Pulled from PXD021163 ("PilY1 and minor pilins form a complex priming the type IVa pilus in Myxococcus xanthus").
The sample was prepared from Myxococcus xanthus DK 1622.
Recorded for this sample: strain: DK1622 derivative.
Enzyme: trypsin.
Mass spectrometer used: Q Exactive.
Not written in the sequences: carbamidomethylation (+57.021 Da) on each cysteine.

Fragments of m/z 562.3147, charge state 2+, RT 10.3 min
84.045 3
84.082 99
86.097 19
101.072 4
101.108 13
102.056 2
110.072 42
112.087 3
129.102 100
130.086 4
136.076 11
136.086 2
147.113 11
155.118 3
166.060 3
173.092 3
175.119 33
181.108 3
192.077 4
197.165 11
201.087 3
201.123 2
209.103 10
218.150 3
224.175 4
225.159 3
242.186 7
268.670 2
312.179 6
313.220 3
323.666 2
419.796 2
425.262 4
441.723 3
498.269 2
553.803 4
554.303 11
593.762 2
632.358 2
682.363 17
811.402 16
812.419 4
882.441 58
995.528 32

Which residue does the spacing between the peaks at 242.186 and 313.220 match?
Peak-to-peak difference 71.034; matches alanine (A), residue mass 71.037.

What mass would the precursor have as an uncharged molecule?
The m/z less the proton mass (1.00728), all multiplied by 2, is 1122.615 Da.

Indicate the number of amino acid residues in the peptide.
Residues: 9.

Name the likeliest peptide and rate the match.
KLAEQELHR, 99%

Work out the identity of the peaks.
84.082	Imm-K-NH3
882.441	y7
110.072	Imm-H
175.119	y1
995.528	y8
86.097	Imm-L/I
682.363	y5
811.402	y6
101.108	a1
554.303	y4
242.186	b2
312.179	y2
224.175	b2-H2O
553.803	precursor-NH3²⁺
425.262	y3
101.072	Imm-Q
84.045	Imm-E-H2O
225.159	b2-NH3
441.723	y7²⁺
173.092	AE-CO internal
201.087	AE internal
313.220	b3
112.087	Imm-R-NH3
102.056	Imm-E
498.269	y8²⁺